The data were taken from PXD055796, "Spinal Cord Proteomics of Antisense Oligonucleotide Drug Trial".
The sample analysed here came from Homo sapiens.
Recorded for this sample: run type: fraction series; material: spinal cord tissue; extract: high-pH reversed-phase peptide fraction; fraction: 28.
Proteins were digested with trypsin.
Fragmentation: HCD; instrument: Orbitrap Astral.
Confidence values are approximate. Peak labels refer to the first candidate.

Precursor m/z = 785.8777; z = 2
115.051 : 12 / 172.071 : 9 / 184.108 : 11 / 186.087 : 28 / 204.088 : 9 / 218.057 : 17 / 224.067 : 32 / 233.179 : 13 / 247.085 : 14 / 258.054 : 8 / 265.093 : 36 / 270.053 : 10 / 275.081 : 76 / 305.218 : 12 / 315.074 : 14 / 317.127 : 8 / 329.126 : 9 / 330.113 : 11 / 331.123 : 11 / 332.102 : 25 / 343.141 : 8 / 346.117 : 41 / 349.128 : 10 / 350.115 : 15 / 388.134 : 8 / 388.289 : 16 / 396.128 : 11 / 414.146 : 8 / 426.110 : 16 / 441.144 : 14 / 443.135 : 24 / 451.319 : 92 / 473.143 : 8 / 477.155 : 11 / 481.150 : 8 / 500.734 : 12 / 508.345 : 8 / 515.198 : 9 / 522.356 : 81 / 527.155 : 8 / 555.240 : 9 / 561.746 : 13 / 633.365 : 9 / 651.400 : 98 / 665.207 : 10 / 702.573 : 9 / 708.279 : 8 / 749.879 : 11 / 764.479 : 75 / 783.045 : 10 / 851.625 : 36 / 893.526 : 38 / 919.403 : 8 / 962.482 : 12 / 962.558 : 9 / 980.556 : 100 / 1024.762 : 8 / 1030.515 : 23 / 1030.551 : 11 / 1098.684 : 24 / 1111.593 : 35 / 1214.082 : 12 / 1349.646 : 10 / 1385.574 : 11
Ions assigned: y1 +K(tmtpro) at 451.319, y2 +A at 522.356, y3 +E at 651.400, y4 +I at 764.479, y5 +E at 893.526, y6 +S at 980.556, y7 +M at 1111.593, b2 +NC(cam) at 275.081, b3 +G at 332.102, b2-NH3 at 258.054, b3-NH3 at 315.074, b4-NH3 at 443.135, a2 at 247.085, GQ internal at 186.087, C(cam)G internal at 218.057, GQM internal at 317.127, C(cam)GQ internal at 346.117, C(cam)GQM internal at 477.155
ID: NC(cam)GQMSEIEAK(tmtpro) (confidence 99%)
Theoretical neutral mass: 1569.7452 Da
Cleavages seen: 9 of 10
From protein: Talin-1 (TLN1, Q9Y490)
Taxon: Homo sapiens